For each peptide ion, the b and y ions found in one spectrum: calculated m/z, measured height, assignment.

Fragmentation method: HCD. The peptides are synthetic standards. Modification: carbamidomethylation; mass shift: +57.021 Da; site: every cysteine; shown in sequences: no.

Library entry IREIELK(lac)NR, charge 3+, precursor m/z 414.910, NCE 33
mz:954.5618 int:1 (b7+)
mz:754.4457 int:6 (b6+)
mz:731.4046 int:11 (y5+)
mz:641.3617 int:64 (b5+)
mz:602.3621 int:57 (y4+)
mz:565.3198 int:8 (y8++)
mz:512.3191 int:41 (b4+)
mz:489.2780 int:100 (y3+)
mz:399.2350 int:51 (b3+)
mz:321.1845 int:1 (b5++)
mz:301.6847 int:3 (y4++)
mz:289.1619 int:59 (y2+)
mz:270.1924 int:15 (b2+)
mz:256.6632 int:1 (b4++)
mz:245.1426 int:4 (y3++)
mz:200.1212 int:3 (b3++)
mz:175.1190 int:30 (y1+)

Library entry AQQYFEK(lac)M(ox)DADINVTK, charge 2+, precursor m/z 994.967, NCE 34
mz:574.3559 int:40 (y5+)
mz:461.2718 int:54 (y4+)
mz:328.1616 int:84 (b3+)
mz:248.1605 int:36 (y2+)
mz:200.1030 int:100 (b2+)
mz:147.1128 int:32 (y1+)

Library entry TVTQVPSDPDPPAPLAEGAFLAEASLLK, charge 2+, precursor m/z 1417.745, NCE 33
mz:1795.0000 int:73 (y18+)
mz:1529.8574 int:32 (y15+)
mz:1319.7206 int:17 (y13+)
mz:1305.6321 int:12 (b13+)
mz:1119.6409 int:22 (y11+)
mz:898.0037 int:70 (y18++)
mz:731.4298 int:12 (y7+)
mz:660.3926 int:15 (y6+)
mz:529.2980 int:40 (b5+)
mz:460.3130 int:18 (y4+)
mz:430.2296 int:62 (b4+)
mz:302.1711 int:18 (b3+)
mz:260.1969 int:16 (y2+)
mz:201.1234 int:100 (b2+)
mz:147.1128 int:14 (y1+)

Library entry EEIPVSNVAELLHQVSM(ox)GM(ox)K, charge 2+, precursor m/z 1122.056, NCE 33
mz:1871.9354 int:9 (y17+)
mz:1375.6708 int:19 (y12+)
mz:1304.6337 int:12 (y11+)
mz:1294.6890 int:9 (b12+)
mz:1175.5912 int:12 (y10+)
mz:1062.5071 int:12 (y9+)
mz:949.4230 int:25 (y8+)
mz:936.4713 int:28 (y17++)
mz:838.4108 int:10 (y15++)
mz:812.3641 int:11 (y7+)
mz:684.3055 int:8 (y6+)
mz:585.2371 int:16 (y5+)
mz:568.2977 int:13 (b5+)
mz:372.1765 int:14 (b3+)
mz:259.0925 int:100 (b2+)
mz:147.1128 int:16 (y1+)

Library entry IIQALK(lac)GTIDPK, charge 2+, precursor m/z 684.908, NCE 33
mz:1255.7256 int:2 (y11+)
mz:1142.6416 int:23 (y10+)
mz:1014.5830 int:33 (y9+)
mz:943.5459 int:24 (y8+)
mz:830.4618 int:26 (y7+)
mz:739.4713 int:3 (b6+)
mz:630.3457 int:40 (y6+)
mz:573.3243 int:5 (y5+)
mz:563.3293 int:6 (b10++)
mz:539.3552 int:6 (b5+)
mz:472.2766 int:7 (y4+)
mz:426.2711 int:20 (b4+)
mz:415.7345 int:1 (y7++)
mz:359.1925 int:14 (y3+)
mz:355.2340 int:23 (b3+)
mz:244.1656 int:100 (y2+)
mz:227.1754 int:20 (b2+)
mz:147.1128 int:9 (y1+)

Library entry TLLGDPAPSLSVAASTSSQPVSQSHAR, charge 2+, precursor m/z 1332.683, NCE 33
mz:1997.0046 int:24 (y20+)
mz:1513.7354 int:47 (y15+)
mz:1442.6982 int:34 (y14+)
mz:1371.6611 int:26 (y13+)
mz:1284.6292 int:32 (y12+)
mz:1183.5814 int:23 (y11+)
mz:999.0060 int:28 (y20++)
mz:881.4588 int:100 (y8+)
mz:685.3376 int:27 (y6+)
mz:215.1390 int:27 (b2+)
mz:175.1190 int:44 (y1+)

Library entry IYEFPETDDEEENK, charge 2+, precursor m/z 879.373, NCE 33
mz:1644.6548 int:2 (y13+)
mz:1481.5914 int:8 (y12+)
mz:1352.5488 int:19 (y11+)
mz:1205.4805 int:100 (y10+)
mz:1108.4276 int:13 (y9+)
mz:979.3851 int:22 (y8+)
mz:880.4087 int:6 (b7+)
mz:878.3374 int:9 (y7+)
mz:763.3104 int:14 (y6+)
mz:676.7781 int:6 (y11++)
mz:648.2835 int:12 (y5+)
mz:603.2438 int:20 (y10++)
mz:553.2657 int:2 (b4+)
mz:519.2409 int:10 (y4+)
mz:406.1973 int:51 (b3+)
mz:390.1983 int:5 (y3+)
mz:277.1547 int:88 (b2+)
mz:261.1557 int:11 (y2+)
mz:147.1128 int:4 (y1+)

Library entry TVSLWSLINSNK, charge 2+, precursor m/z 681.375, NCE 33
mz:1260.6947 int:2 (y11+)
mz:1161.6262 int:100 (y10+)
mz:1074.5942 int:18 (y9+)
mz:1014.5618 int:1 (b9+)
mz:961.5101 int:97 (y8+)
mz:775.4308 int:100 (y7+)
mz:688.3988 int:32 (y6+)
mz:674.3508 int:3 (b6+)
mz:587.3188 int:13 (b5+)
mz:575.3148 int:43 (y5+)
mz:481.2587 int:5 (y8++)
mz:462.2307 int:65 (y4+)
mz:401.2395 int:5 (b4+)
mz:348.1878 int:23 (y3+)
mz:288.1554 int:47 (b3+)
mz:261.1557 int:12 (y2+)
mz:201.1234 int:97 (b2+)
mz:147.1128 int:8 (y1+)